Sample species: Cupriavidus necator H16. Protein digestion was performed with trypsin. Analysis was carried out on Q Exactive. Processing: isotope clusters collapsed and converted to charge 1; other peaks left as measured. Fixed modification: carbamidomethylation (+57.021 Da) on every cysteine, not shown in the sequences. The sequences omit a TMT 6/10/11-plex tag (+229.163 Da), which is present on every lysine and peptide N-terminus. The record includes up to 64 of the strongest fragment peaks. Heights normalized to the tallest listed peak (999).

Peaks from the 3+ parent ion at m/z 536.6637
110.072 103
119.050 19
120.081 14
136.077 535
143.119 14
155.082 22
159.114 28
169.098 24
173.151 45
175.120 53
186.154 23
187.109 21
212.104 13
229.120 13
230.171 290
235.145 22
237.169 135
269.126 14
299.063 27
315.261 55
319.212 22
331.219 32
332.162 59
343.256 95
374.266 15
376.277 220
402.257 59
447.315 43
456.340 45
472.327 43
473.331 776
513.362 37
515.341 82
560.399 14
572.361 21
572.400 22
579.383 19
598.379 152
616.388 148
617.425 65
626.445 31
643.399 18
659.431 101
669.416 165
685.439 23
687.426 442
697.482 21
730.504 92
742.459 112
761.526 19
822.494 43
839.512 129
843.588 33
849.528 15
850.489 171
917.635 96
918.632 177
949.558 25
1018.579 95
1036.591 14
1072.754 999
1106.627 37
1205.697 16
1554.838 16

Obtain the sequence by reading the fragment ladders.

The precursor ion (m/z 536.6637, charge 3+) has a neutral mass of 1606.969 Da.

Stepping through the y ions from the C-terminus, beginning from water plus a proton (19.018):
y1 376.277: +357.259 = K(+229.16)
y2 473.331: +97.054 = P
y3 572.400: +99.069 = V
y4 659.431: +87.031 = S
How far from the last y ion to MH+? 948.55 = residues left unassigned

b ions: N-terminus first, starting mass one proton (1.007):
b1 331.219: +330.212 = T with the terminal +229.16
b2 402.257: +71.038 = A
b3 515.341: +113.084 = L/I
b4 616.388: +101.047 = T
b5 687.426: +71.038 = A
b6 850.489: +163.063 = Y
b7 949.558: +99.069 = V
b8 1036.591: +87.033 = S
The last b ion falls 553.37 short of MH+ minus water, which corresponds to residues left unassigned

The assignment is TALTAYVSVPK, and calculation gives its mass as 1606.970 Da. Note that the steps do not separate L from I.

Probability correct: 99%
Peak annotations: 473.331 -> y2, 136.077 -> immonium Y, 687.426 -> b5, 230.171 -> intact tag, 376.277 -> y1, 850.489 -> b6, 669.416 -> b5-18, 598.379 -> b4-18, 616.388 -> b4, 237.169 -> y2(2+), 659.431 -> y4, 1018.579 -> b8-18, 515.341 -> b3, 402.257 -> b2, 822.494 -> a6, 331.219 -> b1, 159.114 -> int. VS-28, 949.558 -> b7, 169.098 -> int. VS-18, 572.400 -> y3, 187.109 -> int. VS, 374.266 -> a2, 1036.591 -> b8